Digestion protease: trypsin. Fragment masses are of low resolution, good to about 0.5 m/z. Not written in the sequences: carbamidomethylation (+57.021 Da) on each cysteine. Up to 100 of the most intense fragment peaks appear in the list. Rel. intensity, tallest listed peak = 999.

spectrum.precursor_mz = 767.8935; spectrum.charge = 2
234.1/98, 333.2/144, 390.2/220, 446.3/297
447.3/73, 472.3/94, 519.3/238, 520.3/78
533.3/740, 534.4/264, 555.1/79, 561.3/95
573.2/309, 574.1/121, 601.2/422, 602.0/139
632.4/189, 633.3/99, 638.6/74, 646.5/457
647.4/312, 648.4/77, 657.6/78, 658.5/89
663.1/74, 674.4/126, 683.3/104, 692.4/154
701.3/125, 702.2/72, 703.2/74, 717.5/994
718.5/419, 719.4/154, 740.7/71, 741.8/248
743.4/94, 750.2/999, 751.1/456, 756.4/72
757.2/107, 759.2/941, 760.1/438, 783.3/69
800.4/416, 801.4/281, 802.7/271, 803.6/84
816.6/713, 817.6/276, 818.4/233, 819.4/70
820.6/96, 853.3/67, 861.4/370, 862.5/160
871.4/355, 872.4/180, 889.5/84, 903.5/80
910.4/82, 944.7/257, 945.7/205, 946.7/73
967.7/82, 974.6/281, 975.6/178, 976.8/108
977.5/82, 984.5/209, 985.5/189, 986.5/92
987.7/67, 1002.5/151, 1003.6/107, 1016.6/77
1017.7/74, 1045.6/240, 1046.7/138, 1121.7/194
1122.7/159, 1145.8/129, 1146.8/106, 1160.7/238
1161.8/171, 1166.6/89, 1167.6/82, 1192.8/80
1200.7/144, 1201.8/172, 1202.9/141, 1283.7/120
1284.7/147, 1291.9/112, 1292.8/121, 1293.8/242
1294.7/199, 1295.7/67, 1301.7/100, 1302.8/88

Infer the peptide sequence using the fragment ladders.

Precursor m/z 767.8935 at 2+ works out to 1533.772 Da neutral mass.

y series, read from the C-terminus, beginning at water plus a proton (19.018):
y2 234.1: +215.1 = a gap, perhaps K/Q + S, or N + T
y3 333.2: +99.1 = V
y4 446.3: +113.1 = L/I
y5 533.3: +87.0 = S
y6 646.5: +113.2 = L/I
y7 717.5: +71.0 = A
y8 816.6: +99.1 = V
y9 944.7: +128.1 = K/Q
y10 1045.6: +100.9 = T
y11 1160.7: +115.1 = D
Delta (MH+ - last y): 374.1 = unidentified residues

b series, read from the N-terminus, beginning at a proton (1.007):
b? 889.5: +888.5 = unidentified residues
b? 1002.5: +113.0 = L/I
b? 1301.7: +299.2 = a gap, perhaps L/I + W
Last b ion to whole peptide (MH+, less water): 215.1 = a gap, perhaps K/Q + S, or N + T

Result: {374.1}DT(K/Q)VALSLV{215.1}, incomplete where a mass is shown. Read L as L or I.

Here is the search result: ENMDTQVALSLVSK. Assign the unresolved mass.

ENM weighs 374.126, for the gap of 374.1.
SK weighs 215.127, for the gap of 215.1.
Its calculated mass is 1533.771 Da, and the precursor gives 1533.772.

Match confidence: 99%
Peak labels: 234.1 = y2, 333.2 = y3, 446.3 = y4, 447.3 = y4 13C, 472.3 = b4-H2O, 533.3 = y5, 534.4 = y5 13C, 573.2 = b5-H2O, 646.5 = y6, 701.3 = b6-H2O, 717.5 = y7, 718.5 = y7 13C, 759.2 = prec-H2O++, 800.4 = b7-H2O, 816.6 = y8, 817.6 = y8 13C, 871.4 = b8-H2O, 889.5 = b8, 944.7 = y9, 984.5 = b9-H2O, 1002.5 = b9, 1003.6 = b9 13C, 1045.6 = y10, 1046.7 = y10 13C, 1160.7 = y11, 1161.8 = y11 13C, 1283.7 = b12-H2O, 1284.7 = b12-NH3, 1301.7 = b12, 1302.8 = b12 13C